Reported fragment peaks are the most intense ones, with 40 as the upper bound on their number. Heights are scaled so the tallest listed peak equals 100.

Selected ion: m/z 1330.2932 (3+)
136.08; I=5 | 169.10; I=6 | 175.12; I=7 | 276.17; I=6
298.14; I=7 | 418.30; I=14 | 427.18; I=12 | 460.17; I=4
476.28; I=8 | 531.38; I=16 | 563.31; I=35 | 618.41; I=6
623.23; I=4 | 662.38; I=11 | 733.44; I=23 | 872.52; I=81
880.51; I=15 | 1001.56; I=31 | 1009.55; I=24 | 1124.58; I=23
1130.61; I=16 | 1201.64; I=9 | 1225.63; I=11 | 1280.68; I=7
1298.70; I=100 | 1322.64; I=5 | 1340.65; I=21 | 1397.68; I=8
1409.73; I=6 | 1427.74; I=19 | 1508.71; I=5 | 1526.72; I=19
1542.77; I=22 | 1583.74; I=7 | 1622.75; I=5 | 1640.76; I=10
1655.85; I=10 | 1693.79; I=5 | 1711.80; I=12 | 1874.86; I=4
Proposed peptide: (tmtpro)-LISDFEDTDGEGGAYTDNELDEPAEEPLVSSITR (0.99)
Modifications: a TMTpro tag on the N-terminus
Calculated mass: 3987.8558 Da
Bond coverage: 28 of 33
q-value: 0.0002
Observed mass: 3987.858 Da
Residues the ladder does not order: T16-E19, P27-L28, S31-I32
Peak assignments: imm(Y) (136.08) | int PA (169.10) | y1 (175.12) | y2 (276.17) | int EPA (298.14) | b1 (418.30) | int EPAE (427.18) | int TDNE (460.17) | y4 (476.28) | b2 (531.38) | y5 (563.31) | b3 (618.41) | y6 (662.38) | b4 (733.44) | y8 (872.52) | b5 (880.51) | y9 (1001.56) | b6 (1009.55) | b7 (1124.58) | y10 (1130.61) | y11 (1201.64) | b8 (1225.63) | y12-H2O (1280.68) | y12 (1298.70) | b9-H2O (1322.64) | b9 (1340.65) | b10 (1397.68) | y13-H2O (1409.73) | y13 (1427.74) | b11-H2O (1508.71) | b11 (1526.72) | y14 (1542.77) | b12 (1583.74) | b13-H2O (1622.75) | b13 (1640.76) | y15 (1655.85) | b14-H2O (1693.79) | b14 (1711.80) | b15 (1874.86)

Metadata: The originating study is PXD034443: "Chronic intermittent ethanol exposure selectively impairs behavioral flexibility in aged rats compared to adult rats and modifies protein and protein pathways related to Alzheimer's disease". The biological source of the sample is Rattus norvegicus. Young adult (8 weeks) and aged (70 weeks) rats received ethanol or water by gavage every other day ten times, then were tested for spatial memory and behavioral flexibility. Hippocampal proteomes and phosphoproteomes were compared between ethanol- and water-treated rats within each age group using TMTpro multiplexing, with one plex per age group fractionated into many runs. The sample: material: hippocampus; time: aged (70 weeks old at start); tmt mix: ethanol gavage and water gavage rats; fraction: 7. Protease for the digest: trypsin. Acquisition was done on Q Exactive HF.